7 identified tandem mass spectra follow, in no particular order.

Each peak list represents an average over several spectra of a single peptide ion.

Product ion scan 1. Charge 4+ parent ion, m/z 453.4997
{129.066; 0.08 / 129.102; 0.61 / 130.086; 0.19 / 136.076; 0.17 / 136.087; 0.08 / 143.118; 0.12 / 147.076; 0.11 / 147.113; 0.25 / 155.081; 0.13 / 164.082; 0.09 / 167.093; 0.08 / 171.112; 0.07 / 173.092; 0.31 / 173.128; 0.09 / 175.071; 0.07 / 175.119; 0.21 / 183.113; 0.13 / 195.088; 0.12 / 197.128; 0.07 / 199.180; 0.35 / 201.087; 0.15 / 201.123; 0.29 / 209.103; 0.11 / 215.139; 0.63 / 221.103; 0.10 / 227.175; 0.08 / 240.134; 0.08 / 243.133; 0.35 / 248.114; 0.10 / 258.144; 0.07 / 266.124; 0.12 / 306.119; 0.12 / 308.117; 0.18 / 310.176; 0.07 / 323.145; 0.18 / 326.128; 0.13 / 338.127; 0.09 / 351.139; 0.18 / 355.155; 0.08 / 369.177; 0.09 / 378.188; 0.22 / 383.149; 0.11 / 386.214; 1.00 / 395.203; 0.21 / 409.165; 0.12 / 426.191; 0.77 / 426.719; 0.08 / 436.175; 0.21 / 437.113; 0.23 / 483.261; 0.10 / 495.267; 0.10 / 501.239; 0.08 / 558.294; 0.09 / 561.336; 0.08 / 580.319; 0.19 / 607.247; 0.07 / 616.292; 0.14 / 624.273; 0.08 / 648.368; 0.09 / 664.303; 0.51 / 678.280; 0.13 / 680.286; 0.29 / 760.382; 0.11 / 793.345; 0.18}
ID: SSVGHIRDLPTSGSAAKK
ID confidence: 90%
Fragment ions:
{129.066; 0.08 "n/a" / 129.102; 0.61 "y1-H2O" / 130.086; 0.19 "y1-NH3" / 136.076; 0.17 "n/a" / 136.087; 0.08 "n/a" / 143.118; 0.12 "n/a" / 147.076; 0.11 "a2" / 147.113; 0.25 "y1" / 155.081; 0.13 "n/a" / 164.082; 0.09 "n/a" / 167.093; 0.08 "n/a" / 171.112; 0.07 "n/a" / 173.092; 0.31 "n/a" / 173.128; 0.09 "n/a" / 175.071; 0.07 "b2" / 175.119; 0.21 "n/a" / 183.113; 0.13 "n/a" / 195.088; 0.12 "n/a" / 197.128; 0.07 "n/a" / 199.180; 0.35 "n/a" / 201.087; 0.15 "n/a" / 201.123; 0.29 "n/a" / 209.103; 0.11 "n/a" / 215.139; 0.63 "n/a" / 221.103; 0.10 "n/a" / 227.175; 0.08 "n/a" / 240.134; 0.08 "n/a" / 243.133; 0.35 "n/a" / 248.114; 0.10 "n/a" / 258.144; 0.07 "n/a" / 266.124; 0.12 "n/a" / 306.119; 0.12 "n/a" / 308.117; 0.18 "n/a" / 310.176; 0.07 "n/a" / 323.145; 0.18 "n/a" / 326.128; 0.13 "n/a" / 338.127; 0.09 "n/a" / 351.139; 0.18 "n/a" / 355.155; 0.08 "n/a" / 369.177; 0.09 "n/a" / 378.188; 0.22 "n/a" / 383.149; 0.11 "n/a" / 386.214; 1.00 "n/a" / 395.203; 0.21 "n/a" / 409.165; 0.12 "n/a" / 426.191; 0.77 "n/a" / 426.719; 0.08 "b8++" / 436.175; 0.21 "n/a" / 437.113; 0.23 "n/a" / 483.261; 0.10 "b9++" / 495.267; 0.10 "n/a" / 501.239; 0.08 "n/a" / 558.294; 0.09 "n/a" / 561.336; 0.08 "y6" / 580.319; 0.19 "n/a" / 607.247; 0.07 "n/a" / 616.292; 0.14 "n/a" / 624.273; 0.08 "n/a" / 648.368; 0.09 "y7" / 664.303; 0.51 "n/a" / 678.280; 0.13 "n/a" / 680.286; 0.29 "n/a" / 760.382; 0.11 "b16-NH3++" / 793.345; 0.18 "n/a"}

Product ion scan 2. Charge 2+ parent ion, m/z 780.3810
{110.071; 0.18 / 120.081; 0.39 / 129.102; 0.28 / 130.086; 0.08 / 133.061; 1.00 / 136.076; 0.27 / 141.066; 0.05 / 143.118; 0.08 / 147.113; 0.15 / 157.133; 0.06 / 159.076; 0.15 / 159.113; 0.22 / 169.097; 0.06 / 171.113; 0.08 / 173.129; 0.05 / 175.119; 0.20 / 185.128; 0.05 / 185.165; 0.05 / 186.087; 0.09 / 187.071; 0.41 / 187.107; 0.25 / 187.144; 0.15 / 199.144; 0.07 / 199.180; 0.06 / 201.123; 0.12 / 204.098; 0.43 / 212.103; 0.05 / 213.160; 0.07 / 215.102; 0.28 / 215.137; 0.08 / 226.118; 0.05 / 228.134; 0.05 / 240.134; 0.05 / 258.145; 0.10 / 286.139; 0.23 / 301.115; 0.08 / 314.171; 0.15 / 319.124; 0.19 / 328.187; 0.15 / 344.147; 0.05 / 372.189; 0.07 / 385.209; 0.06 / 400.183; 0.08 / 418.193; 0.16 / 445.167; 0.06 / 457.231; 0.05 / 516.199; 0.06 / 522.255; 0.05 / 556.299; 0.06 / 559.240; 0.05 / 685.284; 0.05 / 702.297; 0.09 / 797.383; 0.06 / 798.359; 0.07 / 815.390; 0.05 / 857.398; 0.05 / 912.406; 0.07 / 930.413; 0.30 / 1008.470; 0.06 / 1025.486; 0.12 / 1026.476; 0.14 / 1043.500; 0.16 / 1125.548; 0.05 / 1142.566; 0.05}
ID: SVANSQDIDLVVDAN
ID confidence: 99%
Fragment ions:
{110.071; 0.18 "n/a" / 120.081; 0.39 "n/a" / 129.102; 0.28 "n/a" / 130.086; 0.08 "n/a" / 133.061; 1.00 "y1" / 136.076; 0.27 "n/a" / 141.066; 0.05 "n/a" / 143.118; 0.08 "int(VA-CO)" / 147.113; 0.15 "n/a" / 157.133; 0.06 "n/a" / 159.076; 0.15 "n/a" / 159.113; 0.22 "a2" / 169.097; 0.06 "b2-H2O" / 171.113; 0.08 "int(VA)" / 173.129; 0.05 "n/a" / 175.119; 0.20 "n/a" / 185.128; 0.05 "n/a" / 185.165; 0.05 "int(LV-CO)" / 186.087; 0.09 "y2-H2O" / 187.071; 0.41 "y2-NH3" / 187.107; 0.25 "b2" / 187.144; 0.15 "n/a" / 199.144; 0.07 "int(VV)" / 199.180; 0.06 "n/a" / 201.123; 0.12 "n/a" / 204.098; 0.43 "y2" / 212.103; 0.05 "n/a" / 213.160; 0.07 "int(LV)" / 215.102; 0.28 "int(VD)" / 215.137; 0.08 "n/a" / 226.118; 0.05 "n/a" / 228.134; 0.05 "n/a" / 240.134; 0.05 "b3-H2O" / 258.145; 0.10 "b3" / 286.139; 0.23 "int(VDA)" / 301.115; 0.08 "y3-H2O" / 314.171; 0.15 "int(VVD)" / 319.124; 0.19 "y3" / 328.187; 0.15 "int(DLV)" / 344.147; 0.05 "int(DID)" / 372.189; 0.07 "b4" / 385.209; 0.06 "int(VVDA)" / 400.183; 0.08 "y4-H2O" / 418.193; 0.16 "y4" / 445.167; 0.06 "int(NSQD)" / 457.231; 0.05 "int(DIDL)" / 516.199; 0.06 "n/a" / 522.255; 0.05 "n/a" / 556.299; 0.06 "n/a" / 559.240; 0.05 "n/a" / 685.284; 0.05 "b7-NH3" / 702.297; 0.09 "n/a" / 797.383; 0.06 "b8-H2O" / 798.359; 0.07 "b8-NH3" / 815.390; 0.05 "b8" / 857.398; 0.05 "n/a" / 912.406; 0.07 "b9-H2O" / 930.413; 0.30 "b9" / 1008.470; 0.06 "n/a" / 1025.486; 0.12 "b10-H2O" / 1026.476; 0.14 "b10-NH3" / 1043.500; 0.16 "b10" / 1125.548; 0.05 "b11-NH3" / 1142.566; 0.05 "b11"}

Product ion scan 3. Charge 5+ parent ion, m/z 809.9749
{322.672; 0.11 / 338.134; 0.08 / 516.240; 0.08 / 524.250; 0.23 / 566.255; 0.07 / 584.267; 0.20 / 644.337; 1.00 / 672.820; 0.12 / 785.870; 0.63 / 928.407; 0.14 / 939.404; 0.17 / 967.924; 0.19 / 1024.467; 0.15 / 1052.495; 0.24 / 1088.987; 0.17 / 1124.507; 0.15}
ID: TPEGQAPEEIIMDQHEEIEAVEPEASAEQVDPRDEK
ID confidence: 90%
Fragment ions:
{322.672; 0.11 "y5++" / 338.134; 0.08 "n/a" / 516.240; 0.08 "n/a" / 524.250; 0.23 "y14+++" / 566.255; 0.07 "b6-H2O" / 584.267; 0.20 "b6" / 644.337; 1.00 "y5" / 672.820; 0.12 "y12++" / 785.870; 0.63 "y14++" / 928.407; 0.14 "n/a" / 939.404; 0.17 "b9" / 967.924; 0.19 "b17++" / 1024.467; 0.15 "b18++" / 1052.495; 0.24 "b10" / 1088.987; 0.17 "b19++" / 1124.507; 0.15 "b20++"}

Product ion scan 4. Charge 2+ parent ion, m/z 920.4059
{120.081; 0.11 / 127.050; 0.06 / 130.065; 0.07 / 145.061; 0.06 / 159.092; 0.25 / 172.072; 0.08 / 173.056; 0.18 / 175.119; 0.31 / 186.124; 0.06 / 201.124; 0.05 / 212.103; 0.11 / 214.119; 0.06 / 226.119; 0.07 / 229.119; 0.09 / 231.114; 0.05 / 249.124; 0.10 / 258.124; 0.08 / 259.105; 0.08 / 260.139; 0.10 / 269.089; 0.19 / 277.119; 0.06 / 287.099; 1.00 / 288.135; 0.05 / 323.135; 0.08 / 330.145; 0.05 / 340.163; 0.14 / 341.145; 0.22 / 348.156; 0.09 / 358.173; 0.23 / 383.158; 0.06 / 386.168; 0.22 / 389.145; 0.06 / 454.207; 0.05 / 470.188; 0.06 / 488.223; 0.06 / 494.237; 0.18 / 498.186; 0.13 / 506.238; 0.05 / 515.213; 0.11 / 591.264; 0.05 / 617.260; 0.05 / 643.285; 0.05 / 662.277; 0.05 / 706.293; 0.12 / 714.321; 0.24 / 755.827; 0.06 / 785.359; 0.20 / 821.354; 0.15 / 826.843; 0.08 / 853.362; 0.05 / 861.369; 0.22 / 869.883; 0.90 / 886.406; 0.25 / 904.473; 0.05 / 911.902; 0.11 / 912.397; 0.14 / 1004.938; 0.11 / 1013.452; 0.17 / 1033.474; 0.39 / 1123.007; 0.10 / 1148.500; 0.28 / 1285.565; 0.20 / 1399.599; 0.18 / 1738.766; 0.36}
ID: TPNQNHDFTAGYGFDR
ID confidence: 99%
Fragment ions:
{120.081; 0.11 "imm F" / 127.050; 0.06 "n/a" / 130.065; 0.07 "n/a" / 145.061; 0.06 "n/a" / 159.092; 0.25 "n/a" / 172.072; 0.08 "n/a" / 173.056; 0.18 "n/a" / 175.119; 0.31 "y1" / 186.124; 0.06 "n/a" / 201.124; 0.05 "n/a" / 212.103; 0.11 "int(PN)" / 214.119; 0.06 "n/a" / 226.119; 0.07 "n/a" / 229.119; 0.09 "n/a" / 231.114; 0.05 "int(FT-H2O)" / 249.124; 0.10 "int(FT)" / 258.124; 0.08 "n/a" / 259.105; 0.08 "n/a" / 260.139; 0.10 "n/a" / 269.089; 0.19 "n/a" / 277.119; 0.06 "n/a" / 287.099; 1.00 "n/a" / 288.135; 0.05 "n/a" / 323.135; 0.08 "n/a" / 330.145; 0.05 "n/a" / 340.163; 0.14 "int(PNQ)" / 341.145; 0.22 "n/a" / 348.156; 0.09 "n/a" / 358.173; 0.23 "n/a" / 383.158; 0.06 "n/a" / 386.168; 0.22 "n/a" / 389.145; 0.06 "n/a" / 454.207; 0.05 "int(PNQN)" / 470.188; 0.06 "n/a" / 488.223; 0.06 "n/a" / 494.237; 0.18 "y4" / 498.186; 0.13 "n/a" / 506.238; 0.05 "n/a" / 515.213; 0.11 "n/a" / 591.264; 0.05 "int(PNQNH)" / 617.260; 0.05 "n/a" / 643.285; 0.05 "y11++" / 662.277; 0.05 "n/a" / 706.293; 0.12 "int(PNQNHD)" / 714.321; 0.24 "y6" / 755.827; 0.06 "y13-NH3++" / 785.359; 0.20 "y7" / 821.354; 0.15 "y14++" / 826.843; 0.08 "n/a" / 853.362; 0.05 "n/a" / 861.369; 0.22 "y15-NH3++" / 869.883; 0.90 "y15++" / 886.406; 0.25 "y8" / 904.473; 0.05 "n/a" / 911.902; 0.11 "p-NH3++" / 912.397; 0.14 "p-NH3++ iso1" / 1004.938; 0.11 "n/a" / 1013.452; 0.17 "n/a" / 1033.474; 0.39 "y9" / 1123.007; 0.10 "n/a" / 1148.500; 0.28 "y10" / 1285.565; 0.20 "y11" / 1399.599; 0.18 "y12" / 1738.766; 0.36 "y15"}

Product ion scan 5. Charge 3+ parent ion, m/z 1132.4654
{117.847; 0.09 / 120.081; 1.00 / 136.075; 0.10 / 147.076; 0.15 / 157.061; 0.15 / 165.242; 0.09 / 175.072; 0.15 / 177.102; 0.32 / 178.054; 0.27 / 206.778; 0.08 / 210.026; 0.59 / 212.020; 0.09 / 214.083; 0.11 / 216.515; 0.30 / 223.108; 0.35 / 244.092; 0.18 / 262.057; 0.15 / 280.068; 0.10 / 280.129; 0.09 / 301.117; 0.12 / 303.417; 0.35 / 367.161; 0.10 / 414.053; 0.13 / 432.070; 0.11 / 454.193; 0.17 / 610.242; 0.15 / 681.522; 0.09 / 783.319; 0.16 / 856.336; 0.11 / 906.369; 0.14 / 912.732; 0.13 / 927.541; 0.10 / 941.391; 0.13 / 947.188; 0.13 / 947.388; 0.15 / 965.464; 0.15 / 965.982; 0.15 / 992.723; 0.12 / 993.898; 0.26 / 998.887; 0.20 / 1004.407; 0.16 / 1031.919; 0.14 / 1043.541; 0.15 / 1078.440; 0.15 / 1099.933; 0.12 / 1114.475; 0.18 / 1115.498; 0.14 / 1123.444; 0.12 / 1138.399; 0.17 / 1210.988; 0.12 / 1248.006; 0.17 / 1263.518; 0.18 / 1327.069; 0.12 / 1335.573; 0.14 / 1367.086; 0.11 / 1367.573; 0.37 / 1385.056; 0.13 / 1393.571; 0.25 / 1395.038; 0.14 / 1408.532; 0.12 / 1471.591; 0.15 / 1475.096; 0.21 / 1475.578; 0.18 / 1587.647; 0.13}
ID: SSSGQYSGFGQHGSGSDQSSGFGQHGTGSGQSSGFG
ID confidence: 90%
Fragment ions:
{117.847; 0.09 "n/a" / 120.081; 1.00 "imm F" / 136.075; 0.10 "imm Y" / 147.076; 0.15 "a2" / 157.061; 0.15 "b2-H2O" / 165.242; 0.09 "n/a" / 175.072; 0.15 "b2" / 177.102; 0.32 "n/a" / 178.054; 0.27 "n/a" / 206.778; 0.08 "n/a" / 210.026; 0.59 "n/a" / 212.020; 0.09 "n/a" / 214.083; 0.11 "n/a" / 216.515; 0.30 "n/a" / 223.108; 0.35 "y2" / 244.092; 0.18 "b3-H2O" / 262.057; 0.15 "n/a" / 280.068; 0.10 "n/a" / 280.129; 0.09 "y3" / 301.117; 0.12 "b4-H2O" / 303.417; 0.35 "n/a" / 367.161; 0.10 "y4" / 414.053; 0.13 "n/a" / 432.070; 0.11 "n/a" / 454.193; 0.17 "y5" / 610.242; 0.15 "b6" / 681.522; 0.09 "n/a" / 783.319; 0.16 "y9" / 856.336; 0.11 "n/a" / 906.369; 0.14 "n/a" / 912.732; 0.13 "n/a" / 927.541; 0.10 "n/a" / 941.391; 0.13 "y11" / 947.188; 0.13 "n/a" / 947.388; 0.15 "n/a" / 965.464; 0.15 "n/a" / 965.982; 0.15 "n/a" / 992.723; 0.12 "n/a" / 993.898; 0.26 "n/a" / 998.887; 0.20 "n/a" / 1004.407; 0.16 "n/a" / 1031.919; 0.14 "n/a" / 1043.541; 0.15 "n/a" / 1078.440; 0.15 "y12" / 1099.933; 0.12 "n/a" / 1114.475; 0.18 "n/a" / 1115.498; 0.14 "n/a" / 1123.444; 0.12 "n/a" / 1138.399; 0.17 "n/a" / 1210.988; 0.12 "y26-NH3++" / 1248.006; 0.17 "y27++" / 1263.518; 0.18 "y14" / 1327.069; 0.12 "n/a" / 1335.573; 0.14 "b28++" / 1367.086; 0.11 "n/a" / 1367.573; 0.37 "b14" / 1385.056; 0.13 "y30-NH3++" / 1393.571; 0.25 "y30++" / 1395.038; 0.14 "n/a" / 1408.532; 0.12 "n/a" / 1471.591; 0.15 "b31++" / 1475.096; 0.21 "y31++" / 1475.578; 0.18 "y31++ iso1" / 1587.647; 0.13 "n/a"}

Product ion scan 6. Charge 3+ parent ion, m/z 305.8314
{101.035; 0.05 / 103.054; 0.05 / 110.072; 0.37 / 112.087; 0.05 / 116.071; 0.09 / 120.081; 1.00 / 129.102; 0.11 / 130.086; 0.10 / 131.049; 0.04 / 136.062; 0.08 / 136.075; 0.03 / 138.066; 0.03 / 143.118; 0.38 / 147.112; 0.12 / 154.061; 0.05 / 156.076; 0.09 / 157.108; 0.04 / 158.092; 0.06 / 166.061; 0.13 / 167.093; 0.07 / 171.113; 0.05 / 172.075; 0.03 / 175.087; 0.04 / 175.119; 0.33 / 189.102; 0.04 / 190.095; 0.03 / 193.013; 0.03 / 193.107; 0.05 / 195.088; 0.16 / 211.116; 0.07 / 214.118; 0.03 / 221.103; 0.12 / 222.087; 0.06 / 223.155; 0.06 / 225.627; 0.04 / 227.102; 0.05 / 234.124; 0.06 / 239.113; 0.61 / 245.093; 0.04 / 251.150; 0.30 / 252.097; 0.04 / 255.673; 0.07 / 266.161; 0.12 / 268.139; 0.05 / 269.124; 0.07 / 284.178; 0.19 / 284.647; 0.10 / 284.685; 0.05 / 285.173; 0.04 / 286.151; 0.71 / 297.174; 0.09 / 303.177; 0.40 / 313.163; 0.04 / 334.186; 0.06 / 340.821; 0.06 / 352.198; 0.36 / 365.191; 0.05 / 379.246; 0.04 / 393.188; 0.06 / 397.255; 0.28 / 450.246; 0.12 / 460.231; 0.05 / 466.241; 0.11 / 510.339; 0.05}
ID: THLNFQR
ID confidence: 98%
Fragment ions:
{101.035; 0.05 "n/a" / 103.054; 0.05 "n/a" / 110.072; 0.37 "imm H" / 112.087; 0.05 "imm R-NH3" / 116.071; 0.09 "n/a" / 120.081; 1.00 "imm F" / 129.102; 0.11 "n/a" / 130.086; 0.10 "n/a" / 131.049; 0.04 "n/a" / 136.062; 0.08 "n/a" / 136.075; 0.03 "n/a" / 138.066; 0.03 "n/a" / 143.118; 0.38 "n/a" / 147.112; 0.12 "n/a" / 154.061; 0.05 "n/a" / 156.076; 0.09 "n/a" / 157.108; 0.04 "y1-H2O" / 158.092; 0.06 "y1-NH3" / 166.061; 0.13 "n/a" / 167.093; 0.07 "n/a" / 171.113; 0.05 "n/a" / 172.075; 0.03 "n/a" / 175.087; 0.04 "n/a" / 175.119; 0.33 "y1" / 189.102; 0.04 "n/a" / 190.095; 0.03 "n/a" / 193.013; 0.03 "n/a" / 193.107; 0.05 "n/a" / 195.088; 0.16 "n/a" / 211.116; 0.07 "a2" / 214.118; 0.03 "n/a" / 221.103; 0.12 "b2-H2O" / 222.087; 0.06 "n/a" / 223.155; 0.06 "int(HL-CO)" / 225.627; 0.04 "y3++" / 227.102; 0.05 "n/a" / 234.124; 0.06 "n/a" / 239.113; 0.61 "b2" / 245.093; 0.04 "n/a" / 251.150; 0.30 "int(HL)" / 252.097; 0.04 "n/a" / 255.673; 0.07 "n/a" / 266.161; 0.12 "n/a" / 268.139; 0.05 "n/a" / 269.124; 0.07 "n/a" / 284.178; 0.19 "n/a" / 284.647; 0.10 "n/a" / 284.685; 0.05 "n/a" / 285.173; 0.04 "n/a" / 286.151; 0.71 "y2-NH3" / 297.174; 0.09 "n/a" / 303.177; 0.40 "y2" / 313.163; 0.04 "n/a" / 334.186; 0.06 "b3-H2O" / 340.821; 0.06 "n/a" / 352.198; 0.36 "b3" / 365.191; 0.05 "int(HLN)" / 379.246; 0.04 "n/a" / 393.188; 0.06 "n/a" / 397.255; 0.28 "n/a" / 450.246; 0.12 "y3" / 460.231; 0.05 "n/a" / 466.241; 0.11 "b4" / 510.339; 0.05 "n/a"}

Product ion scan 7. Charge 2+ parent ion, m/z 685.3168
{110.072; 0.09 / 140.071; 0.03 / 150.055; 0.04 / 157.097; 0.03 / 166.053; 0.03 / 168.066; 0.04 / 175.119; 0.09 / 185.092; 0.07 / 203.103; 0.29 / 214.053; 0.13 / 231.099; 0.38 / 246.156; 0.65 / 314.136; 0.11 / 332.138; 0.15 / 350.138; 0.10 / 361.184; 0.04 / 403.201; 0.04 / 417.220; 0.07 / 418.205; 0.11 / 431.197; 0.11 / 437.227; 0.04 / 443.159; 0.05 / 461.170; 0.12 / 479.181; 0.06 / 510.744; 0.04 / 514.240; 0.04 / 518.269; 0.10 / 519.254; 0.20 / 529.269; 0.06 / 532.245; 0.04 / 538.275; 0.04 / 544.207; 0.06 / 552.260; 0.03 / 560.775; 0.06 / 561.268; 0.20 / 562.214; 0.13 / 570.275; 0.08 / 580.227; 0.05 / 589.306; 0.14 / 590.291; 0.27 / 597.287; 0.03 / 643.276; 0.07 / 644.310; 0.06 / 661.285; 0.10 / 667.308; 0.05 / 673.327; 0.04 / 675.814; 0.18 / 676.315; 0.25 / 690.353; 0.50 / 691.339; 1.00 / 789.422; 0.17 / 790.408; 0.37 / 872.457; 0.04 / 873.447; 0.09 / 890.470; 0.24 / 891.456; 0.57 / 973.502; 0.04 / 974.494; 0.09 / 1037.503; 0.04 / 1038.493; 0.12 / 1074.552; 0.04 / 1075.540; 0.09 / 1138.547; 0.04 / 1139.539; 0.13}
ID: TETM(+15.99)TVTATGN(+0.98)AR
ID confidence: 99%
Fragment ions:
{110.072; 0.09 "n/a" / 140.071; 0.03 "n/a" / 150.055; 0.04 "n/a" / 157.097; 0.03 "n/a" / 166.053; 0.03 "n/a" / 168.066; 0.04 "n/a" / 175.119; 0.09 "y1" / 185.092; 0.07 "n/a" / 203.103; 0.29 "a2" / 214.053; 0.13 "n/a" / 231.099; 0.38 "b2" / 246.156; 0.65 "y2" / 314.136; 0.11 "b3-H2O" / 332.138; 0.15 "n/a" / 350.138; 0.10 "int(TM(+15.99)T)" / 361.184; 0.04 "y3" / 403.201; 0.04 "n/a" / 417.220; 0.07 "n/a" / 418.205; 0.11 "y4" / 431.197; 0.11 "n/a" / 437.227; 0.04 "y9-H2O++" / 443.159; 0.05 "n/a" / 461.170; 0.12 "b4-H2O" / 479.181; 0.06 "b4" / 510.744; 0.04 "y10-H2O++" / 514.240; 0.04 "n/a" / 518.269; 0.10 "n/a" / 519.254; 0.20 "y5" / 529.269; 0.06 "n/a" / 532.245; 0.04 "n/a" / 538.275; 0.04 "y11-CH4SO++" / 544.207; 0.06 "n/a" / 552.260; 0.03 "n/a" / 560.775; 0.06 "n/a" / 561.268; 0.20 "y11-H2O++" / 562.214; 0.13 "b5-H2O" / 570.275; 0.08 "y11++" / 580.227; 0.05 "b5" / 589.306; 0.14 "n/a" / 590.291; 0.27 "y6" / 597.287; 0.03 "n/a" / 643.276; 0.07 "n/a" / 644.310; 0.06 "n/a" / 661.285; 0.10 "b6-H2O" / 667.308; 0.05 "n/a" / 673.327; 0.04 "y7-H2O" / 675.814; 0.18 "n/a" / 676.315; 0.25 "p-H2O++" / 690.353; 0.50 "n/a" / 691.339; 1.00 "y7" / 789.422; 0.17 "n/a" / 790.408; 0.37 "y8" / 872.457; 0.04 "n/a" / 873.447; 0.09 "y9-H2O" / 890.470; 0.24 "n/a" / 891.456; 0.57 "y9" / 973.502; 0.04 "n/a" / 974.494; 0.09 "y10-CH4SO" / 1037.503; 0.04 "n/a" / 1038.493; 0.12 "y10" / 1074.552; 0.04 "n/a" / 1075.540; 0.09 "y11-CH4SO" / 1138.547; 0.04 "n/a" / 1139.539; 0.13 "y11"}

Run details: The sample is from Escherichia coli. Fragmentation: HCD.